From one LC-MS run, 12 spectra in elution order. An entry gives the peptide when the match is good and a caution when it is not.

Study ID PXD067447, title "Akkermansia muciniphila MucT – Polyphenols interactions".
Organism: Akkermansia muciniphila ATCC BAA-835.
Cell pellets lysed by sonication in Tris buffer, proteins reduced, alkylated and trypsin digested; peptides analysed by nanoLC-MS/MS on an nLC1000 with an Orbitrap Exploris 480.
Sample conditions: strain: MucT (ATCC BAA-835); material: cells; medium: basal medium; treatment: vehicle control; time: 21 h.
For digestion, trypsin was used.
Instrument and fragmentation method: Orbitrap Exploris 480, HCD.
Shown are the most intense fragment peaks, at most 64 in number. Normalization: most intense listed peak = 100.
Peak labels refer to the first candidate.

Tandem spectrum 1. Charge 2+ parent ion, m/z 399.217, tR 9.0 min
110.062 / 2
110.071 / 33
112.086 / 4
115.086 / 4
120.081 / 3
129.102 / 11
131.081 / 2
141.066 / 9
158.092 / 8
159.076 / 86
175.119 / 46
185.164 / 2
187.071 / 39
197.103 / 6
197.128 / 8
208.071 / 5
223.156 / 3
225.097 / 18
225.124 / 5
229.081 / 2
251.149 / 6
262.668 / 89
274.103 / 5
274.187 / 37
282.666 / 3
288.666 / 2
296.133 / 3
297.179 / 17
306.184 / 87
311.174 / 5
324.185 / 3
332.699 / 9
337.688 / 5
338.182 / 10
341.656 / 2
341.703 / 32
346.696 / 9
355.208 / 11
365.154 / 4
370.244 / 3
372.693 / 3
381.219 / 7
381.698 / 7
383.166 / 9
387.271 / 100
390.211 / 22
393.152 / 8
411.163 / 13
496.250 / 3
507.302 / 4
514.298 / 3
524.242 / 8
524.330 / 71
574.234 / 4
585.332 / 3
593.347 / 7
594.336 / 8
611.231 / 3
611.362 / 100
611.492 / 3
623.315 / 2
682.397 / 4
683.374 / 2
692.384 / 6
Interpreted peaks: immonium H = 110.071, immonium R-NH3 = 112.086, y1-NH3+ = 158.092, a2+ = 159.076, y1+ = 175.119, b2+ = 187.071, int(SH-CO) = 197.103, int(HL-CO) = 223.156, int(SH) = 225.097, int(HL) = 251.149, y4++ = 262.668, b3+ = 274.103, y2+ = 274.187, int(ASH) = 296.133, y5-H2O++ = 297.179, y5++ = 306.184, y6-H2O++ = 332.699, int(SHL) = 338.182, y6++ = 341.703, y3-NH3+ = 370.244, a4+ = 383.166, y3+ = 387.271, p-H2O++ = 390.211, b4-H2O+ = 393.152, b4+ = 411.163, a5+ = 496.250, y4-NH3+ = 507.302, b5+ = 524.242, y4+ = 524.330, y5-H2O+ = 593.347, y5-NH3+ = 594.336, y5+ = 611.362, b6+ = 623.315, y6+ = 682.397
Assignment: DASHLVR (confident)

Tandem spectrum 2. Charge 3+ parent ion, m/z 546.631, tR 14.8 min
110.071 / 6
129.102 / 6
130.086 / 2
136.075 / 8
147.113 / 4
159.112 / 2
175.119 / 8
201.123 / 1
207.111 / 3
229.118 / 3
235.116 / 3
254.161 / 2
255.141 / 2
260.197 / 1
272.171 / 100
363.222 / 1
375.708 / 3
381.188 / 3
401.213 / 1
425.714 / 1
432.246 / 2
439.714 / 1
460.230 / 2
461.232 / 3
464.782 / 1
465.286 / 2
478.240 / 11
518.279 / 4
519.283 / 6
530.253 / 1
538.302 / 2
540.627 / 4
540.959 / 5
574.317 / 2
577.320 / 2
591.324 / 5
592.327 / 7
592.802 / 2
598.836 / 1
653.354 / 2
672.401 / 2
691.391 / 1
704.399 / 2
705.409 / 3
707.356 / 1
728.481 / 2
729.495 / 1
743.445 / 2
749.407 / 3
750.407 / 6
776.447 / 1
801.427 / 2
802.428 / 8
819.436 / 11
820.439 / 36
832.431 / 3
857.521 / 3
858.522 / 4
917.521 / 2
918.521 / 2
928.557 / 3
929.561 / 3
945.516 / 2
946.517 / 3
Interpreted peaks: immonium H = 110.071, y1+ = 175.119, y3+ = 401.213, p-H2O+++ = 540.627, p-NH3+++ = 540.959, b7+ = 728.481, p++ = 819.436, b9+ = 929.561
Assignment: FLGLLALNSGNHPER (tentative)

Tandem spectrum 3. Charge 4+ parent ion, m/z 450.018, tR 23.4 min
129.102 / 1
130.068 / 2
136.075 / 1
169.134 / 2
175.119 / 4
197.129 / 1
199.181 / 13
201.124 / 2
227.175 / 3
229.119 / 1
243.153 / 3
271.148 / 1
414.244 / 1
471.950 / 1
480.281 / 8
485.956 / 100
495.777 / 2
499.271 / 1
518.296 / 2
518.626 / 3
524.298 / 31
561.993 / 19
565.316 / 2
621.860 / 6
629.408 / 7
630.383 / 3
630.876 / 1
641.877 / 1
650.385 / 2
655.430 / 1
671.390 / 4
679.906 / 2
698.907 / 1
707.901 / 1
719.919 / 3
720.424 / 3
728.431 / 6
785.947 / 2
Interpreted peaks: immonium Y = 136.075, int(PV-CO) = 169.134, y1+ = 175.119, int(PV) = 197.129, a2+ = 199.181, int(ID-CO) = 201.124, b2+ = 227.175, int(ID) = 229.119, y12+++ = 485.956, y8++ = 495.777, y4-NH3+ = 499.271, y13+++ = 524.298, y14+++ = 561.993, y9-NH3++ = 565.316, y10-NH3++ = 621.860, y11-NH3++ = 671.390, y11++ = 679.906, y12-NH3++ = 719.919, y12-NH3++ M+1 = 720.424, y12++ = 728.431, y13++ = 785.947
Assignment: IIDPVLRPTYIANRR (fairly confident)

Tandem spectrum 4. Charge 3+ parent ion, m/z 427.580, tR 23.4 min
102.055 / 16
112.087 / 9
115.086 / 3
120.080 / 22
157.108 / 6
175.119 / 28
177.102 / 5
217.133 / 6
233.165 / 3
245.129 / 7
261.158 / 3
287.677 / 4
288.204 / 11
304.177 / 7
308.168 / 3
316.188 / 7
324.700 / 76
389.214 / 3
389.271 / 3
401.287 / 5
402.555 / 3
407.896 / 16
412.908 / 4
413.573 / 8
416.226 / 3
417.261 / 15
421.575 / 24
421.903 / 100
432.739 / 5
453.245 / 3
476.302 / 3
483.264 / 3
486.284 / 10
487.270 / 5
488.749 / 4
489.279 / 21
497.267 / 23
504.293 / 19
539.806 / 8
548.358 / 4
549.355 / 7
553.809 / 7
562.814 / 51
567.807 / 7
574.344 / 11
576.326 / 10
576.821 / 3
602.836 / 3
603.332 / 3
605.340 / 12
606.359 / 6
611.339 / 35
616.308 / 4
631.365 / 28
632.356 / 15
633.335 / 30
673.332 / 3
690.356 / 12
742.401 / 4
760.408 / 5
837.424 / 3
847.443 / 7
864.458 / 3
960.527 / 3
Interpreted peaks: immonium E = 102.055, immonium R-NH3 = 112.087, immonium F = 120.080, y1-H2O+ = 157.108, y1+ = 175.119, int(FL-CO) = 233.165, int(FL) = 261.158, y4-NH3++ = 287.677, y2+ = 288.204, b2+ = 304.177, b5-H2O++ = 308.168, y5-NH3++ = 316.188, y5++ = 324.700, b3+ = 417.261, p-H2O+++ = 421.575, p-NH3+++ = 421.903, y7++ = 432.739, b4-H2O+ = 486.284, b4-NH3+ = 487.270, b8-NH3++ = 488.749, y8++ = 489.279, b8++ = 497.267, b4+ = 504.293, b9++ = 553.809, y9++ = 562.814, y4-NH3+ = 574.344, a5+ = 605.340, b5-NH3+ = 616.308, y5-NH3+ = 631.365, b5+ = 633.335, b6-NH3+ = 673.332, b6+ = 690.356, y6-NH3+ = 760.408, b7+ = 837.424, y7-NH3+ = 847.443, y8-NH3+ = 960.527
Assignment: RFLSEGFRLR (confident)

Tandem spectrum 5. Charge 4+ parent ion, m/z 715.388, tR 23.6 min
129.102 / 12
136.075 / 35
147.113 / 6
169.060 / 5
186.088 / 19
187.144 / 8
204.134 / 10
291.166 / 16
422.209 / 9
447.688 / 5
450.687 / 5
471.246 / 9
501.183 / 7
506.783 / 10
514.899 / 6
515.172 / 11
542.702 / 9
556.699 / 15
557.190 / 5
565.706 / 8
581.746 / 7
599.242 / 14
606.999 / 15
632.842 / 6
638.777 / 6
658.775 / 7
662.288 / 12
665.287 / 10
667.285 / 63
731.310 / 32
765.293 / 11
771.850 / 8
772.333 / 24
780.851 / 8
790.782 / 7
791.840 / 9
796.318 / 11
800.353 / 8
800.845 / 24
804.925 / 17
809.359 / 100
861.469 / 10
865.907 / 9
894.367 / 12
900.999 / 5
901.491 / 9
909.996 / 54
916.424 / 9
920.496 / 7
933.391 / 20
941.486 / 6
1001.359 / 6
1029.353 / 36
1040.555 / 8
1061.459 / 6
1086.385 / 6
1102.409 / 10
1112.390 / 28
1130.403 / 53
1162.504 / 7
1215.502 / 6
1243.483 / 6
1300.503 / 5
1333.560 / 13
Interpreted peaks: a2+ = 129.102, y1+ = 147.113, y2+ = 204.134, b9++ = 471.246, y18+++ = 606.999, y12++ = 632.842, y23+++ = 790.782, y16++ = 804.925, y17++ = 861.469, y18-H2O++ = 900.999, y26+++ = 901.491, y18++ = 909.996, y27+++ = 920.496, b9+ = 941.486, b10+ = 1040.555
Assignment: VGNAM[Oxidation]PLKNVPLGTSVHNIEIRPGSGGK (fairly confident)

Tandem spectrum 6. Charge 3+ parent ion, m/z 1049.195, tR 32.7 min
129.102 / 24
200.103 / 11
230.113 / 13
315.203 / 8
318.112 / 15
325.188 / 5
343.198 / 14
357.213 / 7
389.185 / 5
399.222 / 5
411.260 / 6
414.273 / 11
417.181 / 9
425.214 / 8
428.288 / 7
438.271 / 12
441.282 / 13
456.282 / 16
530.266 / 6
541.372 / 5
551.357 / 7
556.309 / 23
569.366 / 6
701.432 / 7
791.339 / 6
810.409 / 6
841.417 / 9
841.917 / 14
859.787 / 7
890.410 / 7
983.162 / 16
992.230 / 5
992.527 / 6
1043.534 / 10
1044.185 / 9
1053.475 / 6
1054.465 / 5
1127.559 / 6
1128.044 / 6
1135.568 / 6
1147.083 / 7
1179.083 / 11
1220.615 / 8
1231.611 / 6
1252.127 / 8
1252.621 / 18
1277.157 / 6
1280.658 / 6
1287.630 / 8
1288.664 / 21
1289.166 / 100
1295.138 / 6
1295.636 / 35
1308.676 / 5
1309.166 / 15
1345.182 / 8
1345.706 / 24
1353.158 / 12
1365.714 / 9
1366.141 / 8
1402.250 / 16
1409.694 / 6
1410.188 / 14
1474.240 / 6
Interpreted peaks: y1-H2O+ = 129.102, b3+ = 318.112, a4+ = 389.185, y4+ = 414.273, b4+ = 417.181, b5+ = 530.266, y15-H2O++ = 841.417, y15-NH3++ = 841.917, p-NH3+++ = 1043.534, y23++ = 1252.127, y23++ M+1 = 1252.621, y24++ = 1308.676, y24++ M+1 = 1309.166
Assignment: MDAVLLFSGQGAQKVGM[Oxidation]GKDLYDQYPVAK (tentative)

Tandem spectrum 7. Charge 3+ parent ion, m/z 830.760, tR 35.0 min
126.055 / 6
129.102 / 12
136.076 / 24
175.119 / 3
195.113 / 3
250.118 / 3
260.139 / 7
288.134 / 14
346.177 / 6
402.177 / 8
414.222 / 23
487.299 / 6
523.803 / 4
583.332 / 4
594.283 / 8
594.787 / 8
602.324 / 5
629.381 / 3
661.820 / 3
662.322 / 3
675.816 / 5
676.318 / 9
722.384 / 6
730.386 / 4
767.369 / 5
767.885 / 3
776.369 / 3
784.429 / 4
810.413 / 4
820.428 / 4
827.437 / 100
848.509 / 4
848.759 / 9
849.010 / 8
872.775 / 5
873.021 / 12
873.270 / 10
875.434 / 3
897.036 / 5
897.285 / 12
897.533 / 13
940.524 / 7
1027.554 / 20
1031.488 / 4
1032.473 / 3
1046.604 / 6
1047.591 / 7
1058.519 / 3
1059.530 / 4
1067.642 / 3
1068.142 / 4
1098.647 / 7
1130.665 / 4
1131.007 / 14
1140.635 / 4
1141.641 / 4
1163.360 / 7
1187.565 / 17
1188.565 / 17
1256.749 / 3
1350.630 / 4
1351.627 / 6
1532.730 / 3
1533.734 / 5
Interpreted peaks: a2+ = 129.102, immonium Y = 136.076, y1+ = 175.119, y7++ = 414.222, y4+ = 487.299, b6+ = 583.332, b12++ = 594.283, b12++ M+1 = 594.787, y5+ = 602.324, b13++ = 675.816, y6+ = 730.386, y7-NH3+ = 810.413, y7+ = 827.437, y8+ = 940.524, y9+ = 1027.554, b11+ = 1058.519, b11+ M+1 = 1059.530, y10+ = 1140.635, y10+ M+1 = 1141.641, b12+ = 1187.565, b12+ M+1 = 1188.565, b13+ = 1350.630, b13+ M+1 = 1351.627, b15-H2O+ = 1532.730, b15-H2O+ M+1 = 1533.734
Assignment: GVGVNRPGCFAEYLSIPQDNVVR (confident)

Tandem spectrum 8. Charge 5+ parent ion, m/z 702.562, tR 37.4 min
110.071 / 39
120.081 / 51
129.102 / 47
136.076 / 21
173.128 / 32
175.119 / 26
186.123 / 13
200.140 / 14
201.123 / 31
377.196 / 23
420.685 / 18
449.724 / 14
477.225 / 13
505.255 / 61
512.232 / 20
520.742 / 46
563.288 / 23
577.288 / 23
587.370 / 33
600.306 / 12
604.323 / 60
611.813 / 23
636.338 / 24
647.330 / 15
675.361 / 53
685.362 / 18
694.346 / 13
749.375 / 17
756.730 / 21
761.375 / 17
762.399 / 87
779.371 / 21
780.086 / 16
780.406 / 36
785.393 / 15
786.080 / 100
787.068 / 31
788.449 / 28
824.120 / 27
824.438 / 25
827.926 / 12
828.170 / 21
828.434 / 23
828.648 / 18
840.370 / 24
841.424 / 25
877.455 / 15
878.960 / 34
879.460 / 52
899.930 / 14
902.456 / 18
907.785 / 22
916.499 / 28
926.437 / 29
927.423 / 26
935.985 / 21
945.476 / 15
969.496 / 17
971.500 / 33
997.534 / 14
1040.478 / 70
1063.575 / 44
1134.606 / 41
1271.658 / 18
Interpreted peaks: immonium H = 110.071, immonium F = 120.081, a2+ = 173.128, y1+ = 175.119, int(GK) = 186.123, int(KA) = 200.140, b2+ = 201.123, y3+ = 377.196, y4+ = 505.255, b10-NH3++ = 512.232, b10++ = 520.742, b11++ = 577.288, y5+ = 604.323, y11++ = 636.338, y6+ = 675.361, y22+++ = 762.399, b8+ = 779.371, y23+++ = 786.080, y7+ = 788.449, y16++ = 878.960, y16++ M+1 = 879.460, b27+++ = 907.785, y8+ = 916.499, b9+ = 926.437, y17++ = 935.985, b28+++ = 945.476, y18++ = 971.500, b10+ = 1040.478, y9+ = 1063.575, y10+ = 1134.606, y11+ = 1271.658
Assignment: LSPDHGTAFNLAGTGKANPSSTIHAFQLAVQMAR (confident)

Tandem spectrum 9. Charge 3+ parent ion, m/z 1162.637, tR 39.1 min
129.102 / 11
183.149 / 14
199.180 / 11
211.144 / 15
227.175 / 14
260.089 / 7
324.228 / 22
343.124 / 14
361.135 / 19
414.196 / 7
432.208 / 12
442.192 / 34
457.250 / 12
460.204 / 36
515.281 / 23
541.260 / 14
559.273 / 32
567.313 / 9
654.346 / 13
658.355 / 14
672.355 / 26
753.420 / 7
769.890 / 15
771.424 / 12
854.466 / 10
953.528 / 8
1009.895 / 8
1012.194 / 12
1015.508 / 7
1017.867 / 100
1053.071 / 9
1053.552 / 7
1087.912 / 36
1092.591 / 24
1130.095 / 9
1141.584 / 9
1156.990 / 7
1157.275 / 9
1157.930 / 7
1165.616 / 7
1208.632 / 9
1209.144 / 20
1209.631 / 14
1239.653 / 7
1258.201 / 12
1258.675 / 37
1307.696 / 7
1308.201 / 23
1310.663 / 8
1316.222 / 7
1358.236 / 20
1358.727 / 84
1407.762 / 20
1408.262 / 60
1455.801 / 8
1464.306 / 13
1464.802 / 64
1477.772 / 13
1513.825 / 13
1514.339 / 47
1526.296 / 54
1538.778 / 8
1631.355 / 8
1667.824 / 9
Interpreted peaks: y1-H2O+ = 129.102, b3+ = 260.089, b4-H2O+ = 343.124, b4+ = 361.135, a5+ = 432.208, b5-H2O+ = 442.192, b5+ = 460.204, b6-H2O+ = 541.260, b6+ = 559.273, y4+ = 567.313, b7-H2O+ = 654.346, b7+ = 672.355, b8-H2O+ = 753.420, b8+ = 771.424, b9-H2O+ = 854.466, b10-H2O+ = 953.528, y9+ = 1092.591, y21++ = 1208.632, y21++ M+1 = 1209.144, y10+ = 1239.653, y23++ = 1307.696, y24++ = 1358.236, y25++ = 1407.762, y25++ M+1 = 1408.262, y26-NH3++ = 1455.801, y26++ = 1464.306, y27++ = 1513.825
Assignment: SGDTVVLVTVVSATKVKEGQTFFPLSVEYKEK (fairly confident)

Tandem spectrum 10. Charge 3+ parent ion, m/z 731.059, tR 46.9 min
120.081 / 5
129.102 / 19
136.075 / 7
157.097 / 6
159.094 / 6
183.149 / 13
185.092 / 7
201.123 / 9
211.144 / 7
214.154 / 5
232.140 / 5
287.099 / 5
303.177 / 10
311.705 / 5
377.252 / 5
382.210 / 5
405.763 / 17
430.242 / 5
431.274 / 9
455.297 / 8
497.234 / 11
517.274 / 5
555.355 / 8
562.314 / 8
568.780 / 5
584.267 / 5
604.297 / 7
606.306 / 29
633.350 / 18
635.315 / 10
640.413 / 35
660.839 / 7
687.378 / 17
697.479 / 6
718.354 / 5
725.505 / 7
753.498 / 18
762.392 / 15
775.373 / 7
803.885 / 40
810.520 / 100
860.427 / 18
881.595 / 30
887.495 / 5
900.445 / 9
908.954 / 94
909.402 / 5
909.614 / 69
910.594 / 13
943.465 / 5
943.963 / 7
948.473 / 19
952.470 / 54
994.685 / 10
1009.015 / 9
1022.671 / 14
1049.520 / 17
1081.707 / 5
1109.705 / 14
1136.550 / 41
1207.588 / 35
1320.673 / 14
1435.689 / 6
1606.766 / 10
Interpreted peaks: immonium W = 159.094, a2+ = 214.154, y4+ = 430.242, y5+ = 517.274, y7+ = 687.378, b8-NH3+ = 860.427, y9+ = 887.495
Assignment: QLPASPPWEGVAASLGLSPSAR (tentative)

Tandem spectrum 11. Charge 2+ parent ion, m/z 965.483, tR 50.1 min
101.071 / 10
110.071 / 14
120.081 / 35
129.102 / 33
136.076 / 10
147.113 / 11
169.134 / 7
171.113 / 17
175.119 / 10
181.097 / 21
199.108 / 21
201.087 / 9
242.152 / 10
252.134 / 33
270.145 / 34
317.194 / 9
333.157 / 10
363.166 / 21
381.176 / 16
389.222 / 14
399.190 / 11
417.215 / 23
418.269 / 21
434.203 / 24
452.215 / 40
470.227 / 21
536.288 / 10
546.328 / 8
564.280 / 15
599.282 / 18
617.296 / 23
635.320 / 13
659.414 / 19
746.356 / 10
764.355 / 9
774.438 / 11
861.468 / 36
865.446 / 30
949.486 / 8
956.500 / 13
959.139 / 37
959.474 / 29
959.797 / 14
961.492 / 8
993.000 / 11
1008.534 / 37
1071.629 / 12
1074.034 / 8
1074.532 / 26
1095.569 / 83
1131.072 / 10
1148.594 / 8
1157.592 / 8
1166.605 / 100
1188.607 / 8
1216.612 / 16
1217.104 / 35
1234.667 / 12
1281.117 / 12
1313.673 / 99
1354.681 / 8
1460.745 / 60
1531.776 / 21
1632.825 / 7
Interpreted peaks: immonium Q = 101.071, immonium F = 120.081, y1-H2O+ = 129.102, y1+ = 147.113, int(PT-CO) = 171.113, int(PT-H2O) = 181.097, int(PT) = 199.108, b2+ = 201.087, int(LQ) = 242.152, a3+ = 270.145, b4-H2O+ = 381.176, b4+ = 399.190, int(PTAF) = 417.215, y4+ = 418.269, b5-H2O+ = 452.215, b5+ = 470.227, y5+ = 546.328, int(PTAFF) = 564.280, b6-H2O+ = 599.282, b6+ = 617.296, int(PTAFFA) = 635.320, y6+ = 659.414, b7-H2O+ = 746.356, b7+ = 764.355, y7+ = 774.438, y8+ = 861.468, y16++ = 865.446, y9+ = 1008.534, y10+ = 1095.569, y11-H2O+ = 1148.594, y11+ = 1166.605, y12+ = 1313.673, y13+ = 1460.745, y14+ = 1531.776, y15+ = 1632.825
Assignment: EAPTAFFASFSDLQSALK (confident)

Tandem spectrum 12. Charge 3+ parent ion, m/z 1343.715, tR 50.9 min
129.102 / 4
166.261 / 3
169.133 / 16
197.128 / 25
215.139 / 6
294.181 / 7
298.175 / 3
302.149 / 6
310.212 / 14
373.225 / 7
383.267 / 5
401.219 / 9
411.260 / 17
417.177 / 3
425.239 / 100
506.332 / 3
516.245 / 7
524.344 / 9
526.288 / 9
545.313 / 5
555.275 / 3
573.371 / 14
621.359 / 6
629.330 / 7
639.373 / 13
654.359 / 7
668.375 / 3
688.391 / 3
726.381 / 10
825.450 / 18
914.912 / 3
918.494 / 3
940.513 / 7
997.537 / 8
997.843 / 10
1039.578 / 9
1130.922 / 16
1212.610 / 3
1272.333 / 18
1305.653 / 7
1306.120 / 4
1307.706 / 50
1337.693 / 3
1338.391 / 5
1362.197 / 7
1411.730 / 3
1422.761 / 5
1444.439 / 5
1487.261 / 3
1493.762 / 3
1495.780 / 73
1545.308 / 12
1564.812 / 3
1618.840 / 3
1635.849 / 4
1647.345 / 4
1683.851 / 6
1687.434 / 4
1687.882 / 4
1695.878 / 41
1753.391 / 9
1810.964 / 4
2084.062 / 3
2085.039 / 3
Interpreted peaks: b2-H2O+ = 197.128, b2+ = 215.139, b3-H2O+ = 294.181, int(TPV) = 298.175, int(PGF) = 302.149, int(PVL) = 310.212, a4+ = 383.267, int(PGFV) = 401.219, b4+ = 411.260, int(DPGF) = 417.177, int(PVLD) = 425.239, b5-H2O+ = 506.332, b5+ = 524.344, y5+ = 573.371, b6-H2O+ = 621.359, b6+ = 639.373, y12++ = 654.359, y6+ = 688.391, b9+ = 940.513, b10+ = 1039.578, y23++ = 1212.610, y36+++ = 1272.333, y24++ = 1305.653, y12+ = 1307.706, p-H2O+++ = 1337.693, y25++ = 1362.197, y26++ = 1411.730, y28-NH3++ = 1487.261, y14+ = 1493.762, y28++ = 1495.780, y29++ = 1545.308, y15+ = 1564.812, y30++ = 1618.840, y16+ = 1635.849, y31++ = 1647.345, y32++ = 1695.878, y33++ = 1753.391
Assignment: ITPVLDPGFVPAVLWNQAFEAKAAADPASHQVDIALTR (confident)